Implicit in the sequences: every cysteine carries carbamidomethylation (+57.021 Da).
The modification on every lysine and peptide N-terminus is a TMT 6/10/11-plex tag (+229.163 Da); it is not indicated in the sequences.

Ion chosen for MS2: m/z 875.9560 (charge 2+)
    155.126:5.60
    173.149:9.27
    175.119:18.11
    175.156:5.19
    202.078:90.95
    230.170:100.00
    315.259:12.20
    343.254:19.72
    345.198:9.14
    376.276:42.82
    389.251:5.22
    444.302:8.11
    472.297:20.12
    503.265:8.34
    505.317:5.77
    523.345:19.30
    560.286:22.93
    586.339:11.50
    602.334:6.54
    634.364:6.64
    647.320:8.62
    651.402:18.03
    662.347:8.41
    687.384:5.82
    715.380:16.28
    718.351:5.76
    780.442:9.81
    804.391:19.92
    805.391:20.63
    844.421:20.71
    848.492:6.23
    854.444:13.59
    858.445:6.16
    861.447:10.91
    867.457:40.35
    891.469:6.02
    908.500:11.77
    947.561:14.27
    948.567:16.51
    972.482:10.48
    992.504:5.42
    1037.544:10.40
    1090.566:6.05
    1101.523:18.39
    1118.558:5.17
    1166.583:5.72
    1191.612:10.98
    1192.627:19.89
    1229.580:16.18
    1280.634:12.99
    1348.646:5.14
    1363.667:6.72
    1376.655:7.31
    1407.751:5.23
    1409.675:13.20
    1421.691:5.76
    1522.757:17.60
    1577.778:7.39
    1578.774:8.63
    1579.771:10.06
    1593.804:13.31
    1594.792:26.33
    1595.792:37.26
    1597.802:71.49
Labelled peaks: y1 at 175.119, y3 at 389.251, y6 at 662.347, y11 at 1191.612, b3 at 560.286, b4 at 647.320, b6 at 861.447, b6-NH3 at 844.421, intact tag at 230.170
Candidates:
1. TNDSITVEGSELTR (fairly high, 90%)
Modified residues: only the fixed ones
Formula: C69[13C]4H124N19[15N]O29
Error: +1.5 ppm
Backbone bonds with an ion: 6 of 13
From protein: Dipeptidase PepE (pepE, A0A411DQ97)
Location: 200-213
Residues the ladder does not order: T1-D3, I5-T6, V7-E8, G9-E11, L12-T13

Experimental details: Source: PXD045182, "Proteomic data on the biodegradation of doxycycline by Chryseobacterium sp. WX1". The sample was prepared from Chryseobacterium sp. P567. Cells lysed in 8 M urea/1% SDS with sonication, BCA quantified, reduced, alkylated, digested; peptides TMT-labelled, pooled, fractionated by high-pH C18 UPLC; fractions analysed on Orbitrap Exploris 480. Sample conditions: strain: WX1; material: cells; time: 24 h; medium: doxycycline degradation medium. Cleaved with trypsin. Acquisition: HCD on Orbitrap Exploris 480.